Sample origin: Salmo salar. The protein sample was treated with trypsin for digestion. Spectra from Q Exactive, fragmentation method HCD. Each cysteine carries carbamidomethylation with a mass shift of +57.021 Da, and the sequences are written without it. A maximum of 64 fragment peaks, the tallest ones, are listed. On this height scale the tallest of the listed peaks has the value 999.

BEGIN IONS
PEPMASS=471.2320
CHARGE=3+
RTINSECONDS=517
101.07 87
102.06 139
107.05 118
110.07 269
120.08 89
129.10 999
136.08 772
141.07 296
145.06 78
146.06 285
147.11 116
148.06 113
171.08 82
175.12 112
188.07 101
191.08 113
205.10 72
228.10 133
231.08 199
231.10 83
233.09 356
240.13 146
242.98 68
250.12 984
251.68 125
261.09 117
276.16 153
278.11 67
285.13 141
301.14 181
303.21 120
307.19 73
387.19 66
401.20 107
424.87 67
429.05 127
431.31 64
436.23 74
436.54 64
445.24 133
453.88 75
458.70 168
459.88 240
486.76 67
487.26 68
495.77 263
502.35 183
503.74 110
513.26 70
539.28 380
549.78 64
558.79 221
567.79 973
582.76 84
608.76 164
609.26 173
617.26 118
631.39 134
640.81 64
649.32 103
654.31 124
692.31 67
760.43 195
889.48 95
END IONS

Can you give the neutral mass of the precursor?
Using (m/z − 1.00728) × 3, the mass is 1410.674 Da.

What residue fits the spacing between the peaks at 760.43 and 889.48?
The gap is 129.05, which matches glutamate (E), residue mass 129.04.

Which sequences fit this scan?
NYGSTEEEAKRK
Estimated confidence: 0.99
Could also be: none close

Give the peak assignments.
102.06: E immonium, 129.10: y1-H2O, 136.08: Y immonium, 145.06: internal-GS, 147.11: y1, 231.10: internal-TE, 250.12: a2, 251.68: y4²⁺, 261.09: b2-NH3, 278.11: b2, 303.21: y2, 307.19: y5-H2O²⁺, 431.31: y3, 436.23: y7-H2O²⁺, 445.24: y7²⁺, 486.76: y8-H2O²⁺, 487.26: y8-NH3²⁺, 495.77: y8²⁺, 502.35: y4, 539.28: y9²⁺, 558.79: y10-H2O²⁺, 567.79: y10²⁺, 631.39: y5, 640.81: y11-NH3²⁺, 649.32: y11²⁺, 760.43: y6, 889.48: y7

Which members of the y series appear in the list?
y1, y2, y3, y4, y5, y6, y7, y8, y9, y10 and y11.

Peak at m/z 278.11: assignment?
For m/z 278.11, the assignment is b2: the first 2 residues (NY), charge 1+.